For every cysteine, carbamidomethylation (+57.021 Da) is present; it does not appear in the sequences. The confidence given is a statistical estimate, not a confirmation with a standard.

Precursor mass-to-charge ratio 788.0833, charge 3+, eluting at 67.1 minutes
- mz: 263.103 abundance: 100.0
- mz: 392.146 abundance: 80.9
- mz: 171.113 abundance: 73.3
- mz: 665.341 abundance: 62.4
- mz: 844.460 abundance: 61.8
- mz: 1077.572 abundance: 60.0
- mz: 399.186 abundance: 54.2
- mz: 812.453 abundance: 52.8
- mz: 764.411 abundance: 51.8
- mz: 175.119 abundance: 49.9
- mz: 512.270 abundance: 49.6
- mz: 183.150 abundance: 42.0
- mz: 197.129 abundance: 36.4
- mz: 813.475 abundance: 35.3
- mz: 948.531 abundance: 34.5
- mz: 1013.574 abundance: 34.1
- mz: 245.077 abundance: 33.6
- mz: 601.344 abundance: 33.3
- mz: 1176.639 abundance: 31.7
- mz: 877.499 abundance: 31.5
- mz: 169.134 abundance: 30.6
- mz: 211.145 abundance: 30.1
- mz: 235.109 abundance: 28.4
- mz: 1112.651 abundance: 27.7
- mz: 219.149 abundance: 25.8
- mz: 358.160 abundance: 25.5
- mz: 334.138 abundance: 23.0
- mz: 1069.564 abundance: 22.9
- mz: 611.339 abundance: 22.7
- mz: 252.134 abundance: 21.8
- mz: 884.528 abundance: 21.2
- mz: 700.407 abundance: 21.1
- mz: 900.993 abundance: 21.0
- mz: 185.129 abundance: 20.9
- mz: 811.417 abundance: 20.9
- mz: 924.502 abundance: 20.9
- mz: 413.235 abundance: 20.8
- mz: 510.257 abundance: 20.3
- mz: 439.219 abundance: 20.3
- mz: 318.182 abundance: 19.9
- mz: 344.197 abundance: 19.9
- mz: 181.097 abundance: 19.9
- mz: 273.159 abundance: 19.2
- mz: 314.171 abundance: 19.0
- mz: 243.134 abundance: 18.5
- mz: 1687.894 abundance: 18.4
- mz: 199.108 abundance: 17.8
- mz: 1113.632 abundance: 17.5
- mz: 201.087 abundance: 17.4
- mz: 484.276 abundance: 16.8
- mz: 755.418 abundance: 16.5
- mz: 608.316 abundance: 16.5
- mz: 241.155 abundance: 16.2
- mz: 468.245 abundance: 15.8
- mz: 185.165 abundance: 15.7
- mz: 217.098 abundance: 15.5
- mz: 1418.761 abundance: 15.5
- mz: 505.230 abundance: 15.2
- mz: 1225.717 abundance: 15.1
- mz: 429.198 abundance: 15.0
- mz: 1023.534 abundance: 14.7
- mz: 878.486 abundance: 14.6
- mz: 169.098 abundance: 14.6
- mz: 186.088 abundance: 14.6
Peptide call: AVFDELPTAELVEALVGGM[Oxidation]TKR
Confidence: 99%
Chemical formula: C104H172N26O34S; Theoretical neutral mass: 2361.2250 Da; Precursor mass error: +1.3 ppm; Observed mass: 2361.228 Da
Ion assignments: 392.146 = int FDE | 171.113 = b2 | 665.341 = y6 | 844.460 = y16^2+ | 1077.572 = y10 | 399.186 = int PTAE | 812.453 = y16-CH4SO^2+ | 764.411 = y7 | 175.119 = y1 | 512.270 = int PTAEL | 948.531 = y9 | 1013.574 = y10-CH4SO | 601.344 = y6-CH4SO | 1176.639 = y11 | 877.499 = y8 | 1112.651 = y11-CH4SO | 358.160 = int DEL | 611.339 = int PTAELV | 884.528 = y9-CH4SO | 700.407 = y7-CH4SO | 900.993 = y17^2+ | 318.182 = b3 | 314.171 = int AEL | 1687.894 = y16 | 608.316 = y5 | 1418.761 = y13 | 505.230 = int FDEL

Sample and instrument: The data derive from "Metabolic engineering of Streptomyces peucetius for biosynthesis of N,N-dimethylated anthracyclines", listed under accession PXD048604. Sample species: Streptomyces peucetius subsp. caesius. Enzymatic digestion was performed using trypsin. Fragmentation was carried out by HCD, with Q Exactive HF as the instrument.